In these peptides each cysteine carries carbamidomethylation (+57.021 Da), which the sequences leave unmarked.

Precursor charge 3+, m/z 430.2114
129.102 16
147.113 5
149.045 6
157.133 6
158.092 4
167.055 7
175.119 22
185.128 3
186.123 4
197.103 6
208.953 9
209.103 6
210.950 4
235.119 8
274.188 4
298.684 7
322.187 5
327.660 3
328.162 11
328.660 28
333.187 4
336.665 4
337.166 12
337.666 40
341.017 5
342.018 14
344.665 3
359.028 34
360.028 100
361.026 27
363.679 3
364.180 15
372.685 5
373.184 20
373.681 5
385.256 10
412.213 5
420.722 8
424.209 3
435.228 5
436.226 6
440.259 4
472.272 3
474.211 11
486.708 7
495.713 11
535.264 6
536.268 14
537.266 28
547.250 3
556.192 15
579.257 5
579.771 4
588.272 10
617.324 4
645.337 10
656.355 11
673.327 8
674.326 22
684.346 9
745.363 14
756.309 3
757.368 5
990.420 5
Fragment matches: 588.272 -> y10 2+ | 990.420 -> y8 | 579.771 -> y10-NH3 2+ | 424.209 -> b8 2+
Interpretation: LGKCSATEFYL
P(correct): 65%
Also possible: n/a
Precursor neutral mass: 1287.612 Da

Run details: organism=Mus musculus. The sample: material: kidney; time: adult; extract: 80S ribosome (monosome) proteins. Proteins were cut into peptides with trypsin. The instrument was Orbitrap Fusion Lumos, and the fragmentation method was HCD.